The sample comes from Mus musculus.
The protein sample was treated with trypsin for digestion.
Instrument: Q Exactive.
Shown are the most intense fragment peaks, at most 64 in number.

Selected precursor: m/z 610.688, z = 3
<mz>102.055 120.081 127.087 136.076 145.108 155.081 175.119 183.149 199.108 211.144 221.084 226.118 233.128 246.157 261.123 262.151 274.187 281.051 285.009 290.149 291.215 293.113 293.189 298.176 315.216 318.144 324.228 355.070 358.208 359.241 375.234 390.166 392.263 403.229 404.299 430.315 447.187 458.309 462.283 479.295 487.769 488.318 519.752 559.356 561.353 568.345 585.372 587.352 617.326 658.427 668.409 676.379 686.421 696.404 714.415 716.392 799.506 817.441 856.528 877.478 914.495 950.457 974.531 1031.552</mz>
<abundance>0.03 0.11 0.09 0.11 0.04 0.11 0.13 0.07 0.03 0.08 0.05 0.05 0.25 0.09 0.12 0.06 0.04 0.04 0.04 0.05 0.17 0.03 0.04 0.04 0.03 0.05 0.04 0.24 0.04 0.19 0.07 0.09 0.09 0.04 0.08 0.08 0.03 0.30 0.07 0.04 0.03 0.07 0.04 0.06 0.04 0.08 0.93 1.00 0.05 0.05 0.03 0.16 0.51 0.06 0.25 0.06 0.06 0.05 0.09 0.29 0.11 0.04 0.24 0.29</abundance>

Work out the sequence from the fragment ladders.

Precursor m/z = 610.688, charge = 3+, neutral mass = 1829.042 Da.

Beginning at water plus a proton (19.018), read the y ions from the C-terminus:
y1 175.119: +156.101 = R
y2 262.151: +87.032 = S
y3 375.234: +113.083 = L/I
y4 488.318: +113.084 = L/I
y5 585.372: +97.054 = P
y6 714.415: +129.043 = E
y7 877.478: +163.063 = Y
y8 974.531: +97.053 = P
y9 1031.552: +57.021 = G
End of the y ladder to MH+: 798.50 = residues not identified by this step

The b ions, taken from the N-terminus, build up from a proton (1.007):
b1 246.157: +245.150 = T with the terminal +144.10
b2 359.241: +113.084 = L/I
b3 458.309: +99.068 = V
b4 587.352: +129.043 = E
b5 686.421: +99.069 = V
b6 799.506: +113.085 = L/I
b7 856.528: +57.022 = G

The matching sequence is [iTRAQ4plex]-TLVEVLGPYEPLLSR, which has a calculated mass of 1829.042 Da. Note that the steps do not separate L from I.

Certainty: 99%
Peaks accounted for: b4 (587.352), y5 (585.372), b5 (686.421), b3 (458.309), y7 (877.478), y9 (1031.552), y6 (714.415), int. PY-CO (233.128), y8 (974.531), b2 (359.241), y1 (175.119), int. PY (261.123), int. GP (155.081), Y immonium (136.076), b7 (856.528), int. PYE (390.166), int. GP-CO (127.087), b1 (246.157), a3 (430.315), int. PL (211.144), y5-NH3 (568.345), y3 (375.234), int. PL-CO (183.149), y4 (488.318), b6 (799.506), y2 (262.151), y6-H2O (696.404), a4 (559.356), a5 (658.427), int. GPY (318.144), whole tag (145.108), y5++ (293.189), y3-NH3 (358.208), int. PLL (324.228), y8++ (487.769), E immonium (102.055), int. YE (293.113), b5-H2O (668.409), int. GPYE (447.187)